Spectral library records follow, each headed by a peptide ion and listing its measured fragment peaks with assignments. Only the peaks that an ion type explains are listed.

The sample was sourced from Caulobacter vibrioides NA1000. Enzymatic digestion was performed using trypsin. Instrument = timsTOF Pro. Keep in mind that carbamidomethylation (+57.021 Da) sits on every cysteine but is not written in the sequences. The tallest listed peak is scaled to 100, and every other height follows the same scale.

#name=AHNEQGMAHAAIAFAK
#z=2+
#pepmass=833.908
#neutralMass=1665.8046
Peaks
436.265   9 (y4)
559.750   13 (b11++)
580.255   11 (b5)
620.378   5 (y6)
637.267   6 (b6)
691.428   8 (y7)
729.874   8 (y14++)
798.404   9 (y15++)
839.354   6 (b8)
976.409   7 (b9)
1030.557   5 (y10)
1666.820   100 (prec)
//
Confidence: 99%

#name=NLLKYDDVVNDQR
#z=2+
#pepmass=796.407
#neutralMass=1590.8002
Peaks
228.133   39 (b2)
303.173   100 (y2)
341.221   34 (b3)
452.285   28 (b4-NH3)
532.249   42 (y4)
632.374   15 (b5)
682.850   27 (y11++)
739.390   13 (y12++)
747.393   17 (b6)
960.437   52 (y8)
1123.501   58 (y9)
1251.595   96 (y10)
1364.687   10 (y11)
//
Confidence: 99%

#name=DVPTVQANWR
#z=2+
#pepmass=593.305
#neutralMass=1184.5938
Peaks
280.166   3 (int. VPT-H2O)
298.174   1 (int. VPT)
361.195   1 (y2)
413.204   1 (b4)
426.238   4 (int. PTVQ)
475.243   3 (y3)
477.250   2 (y8-H2O++)
494.261   2 (b5-H2O)
546.280   15 (y4)
657.307   1 (y5-NH3)
674.338   25 (y5)
773.405   24 (y6)
856.440   1 (y7-H2O)
874.452   23 (y7)
971.507   100 (y8)
//
Confidence: 99%

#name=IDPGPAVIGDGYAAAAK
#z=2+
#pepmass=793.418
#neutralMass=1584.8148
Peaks
218.149   3 (y2)
229.117   5 (b2)
252.135   2 (int. PGP)
323.174   2 (int. PGPA)
422.242   16 (int. PGPAV)
602.325   7 (y13++)
622.356   2 (a7)
650.352   17 (b7)
763.434   5 (b8)
823.396   10 (y9)
936.484   13 (y10)
1035.553   5 (y11)
1106.569   3 (y12)
1357.711   100 (y15)
1472.725   8 (y16)
//
Confidence: 99%